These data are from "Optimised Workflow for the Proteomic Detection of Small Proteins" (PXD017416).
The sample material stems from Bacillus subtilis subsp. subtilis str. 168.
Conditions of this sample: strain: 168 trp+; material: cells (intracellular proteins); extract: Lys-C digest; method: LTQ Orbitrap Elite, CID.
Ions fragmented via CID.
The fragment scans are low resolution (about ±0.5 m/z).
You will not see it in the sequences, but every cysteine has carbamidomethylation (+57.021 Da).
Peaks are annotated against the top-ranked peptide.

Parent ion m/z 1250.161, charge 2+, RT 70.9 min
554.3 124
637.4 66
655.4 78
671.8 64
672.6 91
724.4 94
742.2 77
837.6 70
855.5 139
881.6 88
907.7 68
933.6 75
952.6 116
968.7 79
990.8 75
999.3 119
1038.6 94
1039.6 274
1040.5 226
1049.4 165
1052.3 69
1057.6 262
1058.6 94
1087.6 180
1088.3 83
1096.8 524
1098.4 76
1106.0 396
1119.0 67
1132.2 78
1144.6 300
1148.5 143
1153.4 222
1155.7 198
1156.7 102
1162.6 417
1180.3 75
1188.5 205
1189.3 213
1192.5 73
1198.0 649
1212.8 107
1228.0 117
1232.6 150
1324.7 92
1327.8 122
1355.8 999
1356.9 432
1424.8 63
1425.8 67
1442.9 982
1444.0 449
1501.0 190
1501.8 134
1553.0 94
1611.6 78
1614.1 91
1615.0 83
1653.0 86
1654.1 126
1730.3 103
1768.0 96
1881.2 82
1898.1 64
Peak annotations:
655.4 → b7-NH3
672.6 → b7
742.2 → y14-H2O++
1039.6 → y10-H2O
1040.5 → y10-H2O 13C
1057.6 → y10
1058.6 → y10 13C
1096.8 → b21-H2O++
1106.0 → b21++
1144.6 → y11
1155.7 → b11
1156.7 → b11 13C
1162.6 → b22++
1198.0 → b23++
1327.8 → a13
1355.8 → b13
1356.9 → b13 13C
1424.8 → b14-H2O
1425.8 → b14-NH3
1442.9 → b14
1444.0 → b14 13C
1501.0 → y14
1501.8 → y14 13C
1614.1 → y15
1615.0 → y15 13C
1653.0 → b16
1768.0 → b17
1881.2 → b18
Assignment: DGISAEVVDLRTVSPLDIDTIIAS, probability 0.99
Share of listed intensity explained: 66%
Backbone bonds with an ion: 12 of 23
Protein's organism: Bacillus subtilis
Precursor neutral mass: 2498.307 Da
Cleavage: one end was not made by the enzyme
Order taken from the database: D1-V7, V8-D9, T12-V13, P15-L16, D19-I21